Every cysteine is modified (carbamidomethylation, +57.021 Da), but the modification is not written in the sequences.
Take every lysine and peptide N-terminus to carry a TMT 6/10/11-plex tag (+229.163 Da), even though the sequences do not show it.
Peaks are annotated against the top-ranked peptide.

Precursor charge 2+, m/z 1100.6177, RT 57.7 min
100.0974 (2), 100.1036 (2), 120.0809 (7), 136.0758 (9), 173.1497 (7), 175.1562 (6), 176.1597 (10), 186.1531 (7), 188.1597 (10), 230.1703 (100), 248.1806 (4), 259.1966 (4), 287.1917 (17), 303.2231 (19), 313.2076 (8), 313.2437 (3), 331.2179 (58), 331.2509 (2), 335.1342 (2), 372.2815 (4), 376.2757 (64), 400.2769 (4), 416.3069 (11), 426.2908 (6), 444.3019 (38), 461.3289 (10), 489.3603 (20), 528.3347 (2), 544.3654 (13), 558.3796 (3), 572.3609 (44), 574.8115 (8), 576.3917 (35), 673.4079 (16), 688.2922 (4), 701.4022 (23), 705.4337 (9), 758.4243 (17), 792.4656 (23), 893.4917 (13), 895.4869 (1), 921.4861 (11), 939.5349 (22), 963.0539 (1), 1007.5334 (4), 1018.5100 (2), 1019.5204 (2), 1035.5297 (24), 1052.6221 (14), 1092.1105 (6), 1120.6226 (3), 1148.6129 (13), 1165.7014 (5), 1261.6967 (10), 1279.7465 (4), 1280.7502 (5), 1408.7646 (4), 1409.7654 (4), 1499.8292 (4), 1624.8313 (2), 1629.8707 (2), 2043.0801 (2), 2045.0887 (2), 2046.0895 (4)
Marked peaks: y1 at 376.2757, y2 at 489.3603, y3 at 576.3917, y4 at 705.4337, y5 at 792.4656, y6 at 939.5349, y7 at 1052.6221, y8 at 1165.7014, y9 at 1279.7465, y11 at 1499.8292, b1 at 331.2179, b2 at 444.3019, b3 at 572.3609, b4 at 701.4022, b5 at 758.4243, b6 at 921.4861, b7 at 1035.5297, b8 at 1148.6129, b9 at 1261.6967, b10 at 1408.7646, b12 at 1624.8313, y3-H2O at 558.3796, b2-H2O at 426.2908, b7-NH3 at 1018.5100, a1 at 303.2231, a2 at 416.3069, a3 at 544.3654, a4 at 673.4079, a6 at 893.4917, a7 at 1007.5334, a8 at 1120.6226, prec-NH3++ at 1092.1105, GYN internal at 335.1342, imm. F at 120.0809, imm. Y at 136.0758, intact tag at 230.1703, b7-NH3 isotope at 1019.5204, y9 isotope at 1280.7502, b10 isotope at 1409.7654
Peptide call: TLQEGYNLLFSESLK
Posterior probability: 0.99
Molecular formula: C95[13C]8H164N20[15N]2O30
Monoisotopic mass: 2199.2193 Da
Precursor error: +0.7 ppm
Intensity explained: 84%
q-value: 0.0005
Protein: Dystonin (Dst, Q91ZU6)
Location: 1519-1533
Taxon: Mus musculus

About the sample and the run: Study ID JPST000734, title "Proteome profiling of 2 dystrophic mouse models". Origin (species): Mus musculus. Sample conditions: strain: C57BL/6 background; material: tibialis anterior muscle; health: mixed: healthy and Duchenne muscular dystrophy models; multiplexed genotypes: wild type, mdx, mdx52 (3 mice each); fraction: IEF fraction 52. Proteolytic enzyme: trypsin. The instrument in this experiment was Q Exactive; ions were fragmented by HCD.